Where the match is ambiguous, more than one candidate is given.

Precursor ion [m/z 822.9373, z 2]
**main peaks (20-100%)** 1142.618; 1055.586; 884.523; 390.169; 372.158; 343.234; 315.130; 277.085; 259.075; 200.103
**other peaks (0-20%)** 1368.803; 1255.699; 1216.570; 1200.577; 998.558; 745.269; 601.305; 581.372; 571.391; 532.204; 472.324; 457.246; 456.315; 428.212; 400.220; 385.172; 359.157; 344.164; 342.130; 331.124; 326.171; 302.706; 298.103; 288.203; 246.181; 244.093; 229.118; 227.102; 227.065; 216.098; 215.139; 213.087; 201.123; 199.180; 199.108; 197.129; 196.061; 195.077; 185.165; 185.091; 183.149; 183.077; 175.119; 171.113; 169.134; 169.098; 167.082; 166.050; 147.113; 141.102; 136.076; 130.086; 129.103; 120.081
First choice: EM[+15.9949]LISGNPSEVALLR
Confidence in the match: very high
Precursor error: +2.9 ppm | Bond coverage: 10 of 14 | Taxon: Caenorhabditis elegans
Peak assignments: 175.119 -> y1 | 288.203 -> y2 | 472.324 -> y4 | 571.391 -> y5 | 884.523 -> y8 | 998.558 -> y9 | 1055.586 -> y10 | 1142.618 -> y11 | 1255.699 -> y12 | 277.085 -> b2 | 390.169 -> b3 | 213.087 -> b2-64 | 259.075 -> b2-18 | 326.171 -> b3-64 | 372.158 -> b3-18

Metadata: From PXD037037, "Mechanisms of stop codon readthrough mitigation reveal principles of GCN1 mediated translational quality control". Species in the dataset: Caenorhabditis elegans and Homo sapiens. enzyme=trypsin. Fragmentation by HCD; spectra measured on Q Exactive HF.